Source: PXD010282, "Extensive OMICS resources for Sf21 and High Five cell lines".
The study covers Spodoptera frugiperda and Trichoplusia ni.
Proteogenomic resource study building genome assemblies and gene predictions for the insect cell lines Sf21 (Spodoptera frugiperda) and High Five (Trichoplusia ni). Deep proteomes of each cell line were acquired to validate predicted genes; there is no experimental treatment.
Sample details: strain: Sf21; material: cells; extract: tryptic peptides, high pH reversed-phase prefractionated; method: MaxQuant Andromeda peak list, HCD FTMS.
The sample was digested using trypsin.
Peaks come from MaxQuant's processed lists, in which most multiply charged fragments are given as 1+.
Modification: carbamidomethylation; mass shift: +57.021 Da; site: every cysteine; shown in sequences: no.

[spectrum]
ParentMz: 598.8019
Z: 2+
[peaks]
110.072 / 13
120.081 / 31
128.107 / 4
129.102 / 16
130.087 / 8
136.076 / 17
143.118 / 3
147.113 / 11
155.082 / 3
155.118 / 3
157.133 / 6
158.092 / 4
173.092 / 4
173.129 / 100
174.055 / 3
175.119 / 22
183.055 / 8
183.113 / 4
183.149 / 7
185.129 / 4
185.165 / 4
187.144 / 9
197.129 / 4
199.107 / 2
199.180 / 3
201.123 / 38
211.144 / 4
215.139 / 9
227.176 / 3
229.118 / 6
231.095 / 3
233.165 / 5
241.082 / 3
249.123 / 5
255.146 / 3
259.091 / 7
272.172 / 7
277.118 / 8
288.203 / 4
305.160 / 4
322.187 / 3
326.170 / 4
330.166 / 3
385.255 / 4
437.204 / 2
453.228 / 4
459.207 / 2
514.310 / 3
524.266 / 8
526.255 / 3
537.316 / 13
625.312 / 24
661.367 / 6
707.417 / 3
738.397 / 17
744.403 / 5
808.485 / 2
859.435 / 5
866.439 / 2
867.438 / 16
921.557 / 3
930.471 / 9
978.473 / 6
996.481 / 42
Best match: TVEEITAMFR
Conf.: 99%
Mods: none; Mass error: -1.2 ppm; Cleavages seen: 8 of 9; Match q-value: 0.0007; Measured neutral mass: 1195.589 Da; Residues whose order the peaks leave open: T1-V2
Peak assignments:
y1+: 175.119
y2+: 322.187
y3+: 453.228
y4+: 524.266
y5+: 625.312
y6+: 738.397
y7+: 867.438
y8+: 996.481
b2+: 201.123
b3+: 330.166
b4+: 459.207
y1-NH3+: 158.092
y2-NH3+: 305.160
y8-H2O+: 978.473
b2-H2O+: 183.113
a2+: 173.129
internal TA-H2O: 155.082
internal TA: 173.092
internal IT-CO: 187.144
internal IT-H2O: 197.129
internal IT: 215.139
internal VE: 229.118
internal EE-H2O: 241.082
internal EE: 259.091
immonium F: 120.081